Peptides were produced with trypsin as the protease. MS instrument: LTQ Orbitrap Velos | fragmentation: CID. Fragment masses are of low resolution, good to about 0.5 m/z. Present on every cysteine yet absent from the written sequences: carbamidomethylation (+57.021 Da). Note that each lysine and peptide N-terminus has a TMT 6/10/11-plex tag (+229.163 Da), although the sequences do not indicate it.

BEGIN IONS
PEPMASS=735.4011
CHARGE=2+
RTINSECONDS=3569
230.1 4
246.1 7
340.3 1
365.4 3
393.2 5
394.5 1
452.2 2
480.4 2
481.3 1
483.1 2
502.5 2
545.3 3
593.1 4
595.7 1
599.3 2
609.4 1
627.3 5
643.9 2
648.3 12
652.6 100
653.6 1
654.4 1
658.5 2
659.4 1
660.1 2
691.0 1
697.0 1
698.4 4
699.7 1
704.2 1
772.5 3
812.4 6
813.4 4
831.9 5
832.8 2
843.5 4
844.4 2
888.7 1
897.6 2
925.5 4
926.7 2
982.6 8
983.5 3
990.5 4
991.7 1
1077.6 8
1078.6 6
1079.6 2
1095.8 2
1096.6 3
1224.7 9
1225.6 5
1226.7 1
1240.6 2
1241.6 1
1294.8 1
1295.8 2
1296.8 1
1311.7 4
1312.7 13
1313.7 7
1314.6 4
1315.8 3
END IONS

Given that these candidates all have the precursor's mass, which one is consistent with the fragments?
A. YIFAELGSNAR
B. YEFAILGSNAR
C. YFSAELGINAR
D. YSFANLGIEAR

D: YSFANLGIEAR. Per candidate, the matched b and y ions number 7 for A, 6 for B, 9 for C and 17 for D.

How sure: 99%
Peak annotations:
y2 246.1
b1 393.2
b2 480.4
b2 M+1 481.3
y5 545.3
b3 627.3
y6 658.5
y6 M+1 659.4
b4 698.4
y7 772.5
b5 812.4
b5 M+1 813.4
y8 843.5
y8 M+1 844.4
b6 925.5
b6 M+1 926.7
b7 982.6
b7 M+1 983.5
y9 990.5
y10 1077.6
b9 1224.7
b9 M+1 1225.6
b10 1295.8
b10 M+1 1296.8